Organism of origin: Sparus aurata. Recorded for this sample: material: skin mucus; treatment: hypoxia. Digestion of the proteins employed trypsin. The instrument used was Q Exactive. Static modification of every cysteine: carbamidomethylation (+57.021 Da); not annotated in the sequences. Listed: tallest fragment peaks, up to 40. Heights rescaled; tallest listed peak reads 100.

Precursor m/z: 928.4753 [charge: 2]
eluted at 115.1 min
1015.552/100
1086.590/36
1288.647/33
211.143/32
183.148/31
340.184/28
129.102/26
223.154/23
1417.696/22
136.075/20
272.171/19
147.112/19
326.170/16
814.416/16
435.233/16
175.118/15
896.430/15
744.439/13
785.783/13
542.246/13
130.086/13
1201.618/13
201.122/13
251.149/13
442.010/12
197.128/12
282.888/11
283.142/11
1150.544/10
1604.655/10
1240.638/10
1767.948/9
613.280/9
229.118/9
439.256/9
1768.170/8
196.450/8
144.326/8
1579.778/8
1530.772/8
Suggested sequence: DLPLESDAPSSPVIYPR (0.99)
Mods: none; Chemical formula: C83H130N20O28; Calculated mass: 1854.9363 Da; Cleavages seen: 11 of 16; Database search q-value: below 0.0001; Organism: Sparus aurata; Neutral mass: 1854.936 Da; Order not shown by the fragments: D1-L2, P9-S11, P12-I14
What each peak is:
1015.552/100 <y9>
1086.590/36 <y10>
1288.647/33 <y12>
211.143/32 <internal-LP>
183.148/31 <internal-LP-CO>
340.184/28 <internal-PLE>
129.102/26 <unassigned>
223.154/23 <unassigned>
1417.696/22 <y13>
136.075/20 <immonium Y>
272.171/19 <y2>
147.112/19 <unassigned>
326.170/16 <b3>
814.416/16 <y15++>
435.233/16 <y3>
175.118/15 <y1>
896.430/15 <unassigned>
744.439/13 <y6>
785.783/13 <unassigned>
542.246/13 <internal-PLESD>
130.086/13 <unassigned>
1201.618/13 <y11>
201.122/13 <a2>
251.149/13 <unassigned>
442.010/12 <unassigned>
197.128/12 <internal-PV>
282.888/11 <unassigned>
283.142/11 <unassigned>
1150.544/10 <unassigned>
1604.655/10 <unassigned>
1240.638/10 <unassigned>
1767.948/9 <unassigned>
613.280/9 <internal-PLESDA>
229.118/9 <b2>
439.256/9 <b4>
1768.170/8 <unassigned>
196.450/8 <unassigned>
144.326/8 <unassigned>
1579.778/8 <unassigned>
1530.772/8 <y14>